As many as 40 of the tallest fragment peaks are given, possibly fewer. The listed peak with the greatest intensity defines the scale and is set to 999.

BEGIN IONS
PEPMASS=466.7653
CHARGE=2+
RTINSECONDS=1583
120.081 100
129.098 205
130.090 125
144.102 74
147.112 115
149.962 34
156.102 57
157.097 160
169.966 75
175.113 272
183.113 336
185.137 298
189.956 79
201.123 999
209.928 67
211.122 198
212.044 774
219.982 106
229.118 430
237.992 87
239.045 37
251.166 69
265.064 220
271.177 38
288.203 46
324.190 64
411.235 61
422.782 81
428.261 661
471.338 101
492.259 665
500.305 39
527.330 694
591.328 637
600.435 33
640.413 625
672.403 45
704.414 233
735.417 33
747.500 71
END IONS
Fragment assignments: 288.203: y2 | 492.259: y4 | 591.328: y5 | 704.414: y6 | 229.118: b2 | 271.177: y2-NH3 | 428.261: y4-CH4SO | 527.330: y5-CH4SO | 640.413: y6-CH4SO | 324.190: b3-H2O | 201.123: a2
Peptide candidates: {"EVIVGM(ox)IR": 0.99}
Modifications: oxidation on M6; Calculated mass: 931.5161 Da; Mass error: -0.0 ppm; Share of listed intensity explained: 56%; Bond coverage: 4 of 7; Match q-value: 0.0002; Residues the ladder does not order: E1-V2, G5-M6, I7-R8

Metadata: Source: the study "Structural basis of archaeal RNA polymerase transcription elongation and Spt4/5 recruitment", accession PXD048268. Sample origin: Pyrococcus furiosus. His-tag pulldown on MagneHis beads from lysed cells, acetone precipitation, SDS-PAGE with 23 gel slices, in-gel trypsin digestion, C18 nanoLC, Q Exactive HF DDA Top30; Mascot-merged results per lane. Digestion enzyme: trypsin. The measurements were made on Q Exactive HF.